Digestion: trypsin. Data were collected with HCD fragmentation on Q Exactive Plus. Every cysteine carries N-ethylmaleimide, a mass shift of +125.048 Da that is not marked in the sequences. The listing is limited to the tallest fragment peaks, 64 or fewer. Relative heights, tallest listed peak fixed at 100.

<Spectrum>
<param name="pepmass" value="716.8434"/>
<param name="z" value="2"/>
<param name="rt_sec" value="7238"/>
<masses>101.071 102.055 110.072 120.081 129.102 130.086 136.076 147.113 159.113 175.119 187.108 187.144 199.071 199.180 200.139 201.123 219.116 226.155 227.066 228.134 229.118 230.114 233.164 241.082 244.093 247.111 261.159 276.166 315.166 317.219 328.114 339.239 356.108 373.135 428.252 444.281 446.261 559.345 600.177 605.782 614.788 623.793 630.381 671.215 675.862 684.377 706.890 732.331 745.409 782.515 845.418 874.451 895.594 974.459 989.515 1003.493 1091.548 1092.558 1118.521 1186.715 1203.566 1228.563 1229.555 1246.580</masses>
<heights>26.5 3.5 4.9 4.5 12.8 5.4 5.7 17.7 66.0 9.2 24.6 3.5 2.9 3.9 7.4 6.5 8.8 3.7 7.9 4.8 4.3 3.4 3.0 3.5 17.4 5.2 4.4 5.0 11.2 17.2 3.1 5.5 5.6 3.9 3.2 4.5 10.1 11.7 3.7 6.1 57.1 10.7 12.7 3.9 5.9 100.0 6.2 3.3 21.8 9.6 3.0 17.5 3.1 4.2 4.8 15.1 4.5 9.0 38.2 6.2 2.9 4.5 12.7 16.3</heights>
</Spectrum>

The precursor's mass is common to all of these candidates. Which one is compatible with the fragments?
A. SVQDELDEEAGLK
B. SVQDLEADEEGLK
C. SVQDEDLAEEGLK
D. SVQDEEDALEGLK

(D)

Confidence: 99%
Peak labels: imm Q at 101.071 | imm E at 102.055 | y1-H2O at 129.102 | y1-NH3 at 130.086 | y1 at 147.113 | a2 at 159.113 | b2 at 187.108 | internal VQ-CO at 200.139 | internal VQ at 228.134 | internal QD at 244.093 | b3 at 315.166 | y3 at 317.219 | internal QDE at 373.135 | y4-H2O at 428.252 | y4 at 446.261 | y5 at 559.345 | y11-H2O^2+ at 614.788 | y11^2+ at 623.793 | y6 at 630.381 | y7 at 745.409 | y8 at 874.451 | y9 at 1003.493 | y10 at 1118.521 | y11-H2O at 1228.563 | y11-NH3 at 1229.555 | y11 at 1246.580
Probably co-isolated: M(ox)VSGFIPLKPTVK [z=2] - b2 at 247.111 | y4 at 444.281 | y7 at 782.515 | y8 at 895.594 | y11 at 1186.715